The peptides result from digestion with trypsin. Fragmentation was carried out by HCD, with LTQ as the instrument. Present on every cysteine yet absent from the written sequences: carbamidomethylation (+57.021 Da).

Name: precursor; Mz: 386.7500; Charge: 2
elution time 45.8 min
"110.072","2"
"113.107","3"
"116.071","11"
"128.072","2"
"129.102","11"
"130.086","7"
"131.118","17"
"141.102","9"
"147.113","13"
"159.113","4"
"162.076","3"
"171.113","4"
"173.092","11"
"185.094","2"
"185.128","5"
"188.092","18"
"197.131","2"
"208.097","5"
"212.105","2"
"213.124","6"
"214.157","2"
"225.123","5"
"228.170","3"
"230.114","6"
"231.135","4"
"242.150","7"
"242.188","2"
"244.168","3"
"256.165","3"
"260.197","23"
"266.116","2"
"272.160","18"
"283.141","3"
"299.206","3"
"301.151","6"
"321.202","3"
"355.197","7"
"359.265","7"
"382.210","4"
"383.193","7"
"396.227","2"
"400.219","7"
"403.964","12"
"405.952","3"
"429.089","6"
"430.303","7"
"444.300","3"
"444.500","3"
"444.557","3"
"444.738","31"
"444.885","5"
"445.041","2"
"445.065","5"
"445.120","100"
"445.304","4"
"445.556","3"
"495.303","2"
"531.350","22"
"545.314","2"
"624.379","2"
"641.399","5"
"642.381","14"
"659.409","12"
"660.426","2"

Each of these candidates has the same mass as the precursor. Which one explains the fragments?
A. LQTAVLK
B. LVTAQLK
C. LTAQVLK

Best fit: A

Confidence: 0.99
Annotation: 260.20 y(2), 531.35 y(5), 272.16 int(TAV), 642.38 y(6)-NH3, 147.11 y(1), 659.41 y(6), 129.10 y(1)-H2O, 430.30 y(4), 130.09 y(1)-NH3, 359.27 y(3), 400.22 int(QTAV), 242.15 b(2), 301.15 int(QTA), 641.40 y(6)-H2O, 225.12 b(2)-NH3, 283.14 int(QTA-H2O), 321.20 y(6)-H2O++, 242.19 y(2)-H2O, 214.16 a(2), 396.23 b(4)-H2O